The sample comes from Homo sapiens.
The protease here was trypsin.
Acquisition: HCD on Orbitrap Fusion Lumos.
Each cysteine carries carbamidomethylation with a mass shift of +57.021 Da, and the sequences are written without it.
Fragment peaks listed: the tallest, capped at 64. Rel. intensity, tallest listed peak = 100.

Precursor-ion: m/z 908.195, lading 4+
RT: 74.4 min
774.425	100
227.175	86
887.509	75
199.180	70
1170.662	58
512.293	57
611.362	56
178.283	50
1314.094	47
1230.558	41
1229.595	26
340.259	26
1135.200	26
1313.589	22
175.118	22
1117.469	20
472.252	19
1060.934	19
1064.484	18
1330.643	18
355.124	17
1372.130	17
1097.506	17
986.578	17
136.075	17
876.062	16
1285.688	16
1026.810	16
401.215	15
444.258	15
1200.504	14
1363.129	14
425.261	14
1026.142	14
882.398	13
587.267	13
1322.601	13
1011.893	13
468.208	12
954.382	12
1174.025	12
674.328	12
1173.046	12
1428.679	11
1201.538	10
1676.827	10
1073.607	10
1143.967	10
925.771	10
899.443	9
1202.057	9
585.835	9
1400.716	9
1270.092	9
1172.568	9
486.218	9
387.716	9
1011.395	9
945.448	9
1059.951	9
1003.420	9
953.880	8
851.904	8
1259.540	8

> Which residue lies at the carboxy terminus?
R (arginine).

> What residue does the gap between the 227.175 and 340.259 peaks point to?
Gap: 113.084 | Match: leucine or isoleucine (L/I) | Residue mass: 113.084

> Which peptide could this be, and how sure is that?
ILIVDWDVHHGNGTQHMFEDDPSVLYVSLHR
Confidence: 0.99

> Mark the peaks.
mz,ion
136.075,immonium Y
175.118,y1
199.180,a2
227.175,b2
340.259,b3
387.716,y6(2+)
425.261,y3
444.258,y7(2+)
512.293,y4
585.835,y10(2+)
611.362,y5
774.425,y6
887.509,y7
925.771,y24(3+)
986.578,y8
1026.142,y26(3+)
1064.484,y27(3+)
1073.607,y9
1097.506,y28(3+)
1135.200,y29(3+)
1170.662,y10
1173.046,b20(2+)
1230.558,b21(2+)
1270.092,y22(2+)
1313.589,b23-H2O(2+)
1314.094,b23-NH3(2+)
1322.601,b23(2+)
1363.129,b24-H2O(2+)
1372.130,b24(2+)
1400.716,y12
1428.679,b25(2+)
1676.827,y14